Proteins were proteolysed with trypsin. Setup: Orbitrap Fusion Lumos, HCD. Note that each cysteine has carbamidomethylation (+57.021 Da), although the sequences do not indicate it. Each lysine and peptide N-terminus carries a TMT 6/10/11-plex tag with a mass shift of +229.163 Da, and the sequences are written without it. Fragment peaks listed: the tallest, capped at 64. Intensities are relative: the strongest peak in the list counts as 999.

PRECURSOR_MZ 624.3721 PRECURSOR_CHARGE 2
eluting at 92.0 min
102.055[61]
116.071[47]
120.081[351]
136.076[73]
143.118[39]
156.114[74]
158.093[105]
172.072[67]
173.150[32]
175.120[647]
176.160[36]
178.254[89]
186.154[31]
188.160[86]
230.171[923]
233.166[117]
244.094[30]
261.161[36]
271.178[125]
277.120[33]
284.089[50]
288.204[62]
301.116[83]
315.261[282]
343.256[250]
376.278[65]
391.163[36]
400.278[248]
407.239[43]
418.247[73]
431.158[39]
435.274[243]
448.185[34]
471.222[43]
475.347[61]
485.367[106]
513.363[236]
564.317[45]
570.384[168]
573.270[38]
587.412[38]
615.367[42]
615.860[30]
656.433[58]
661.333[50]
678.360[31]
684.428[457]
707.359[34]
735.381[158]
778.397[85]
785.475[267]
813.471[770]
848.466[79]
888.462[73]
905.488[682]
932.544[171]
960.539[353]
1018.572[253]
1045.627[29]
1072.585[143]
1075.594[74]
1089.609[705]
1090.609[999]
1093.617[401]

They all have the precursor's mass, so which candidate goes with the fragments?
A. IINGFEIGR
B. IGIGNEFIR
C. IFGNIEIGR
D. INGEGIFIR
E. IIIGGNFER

IGIGNEFIR, candidate B.

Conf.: 99%
Peak labels: {"102.06": "imm(E)", "120.08": "imm(F)", "158.09": "y1-17", "172.07": "internal-GN", "175.12": "y1", "230.17": "whole tag", "233.17": "internal-FI-28", "244.09": "internal-NE", "261.16": "internal-FI", "271.18": "y2-17", "277.12": "internal-EF", "288.20": "y2", "301.12": "internal-GNE", "315.26": "a1", "343.26": "b1", "391.16": "internal-NEF", "400.28": "b2", "418.25": "y3-17", "435.27": "y3", "448.19": "internal-GNEF", "485.37": "a3", "513.36": "b3", "564.32": "y4", "570.38": "b4", "615.37": "p-18^2", "615.86": "p-17^2", "656.43": "a5", "661.33": "y5-17", "678.36": "y5", "684.43": "b5", "735.38": "y6", "785.48": "a6", "813.47": "b6", "848.47": "y7", "888.46": "y8-17", "905.49": "y8", "932.54": "a7", "960.54": "b7"}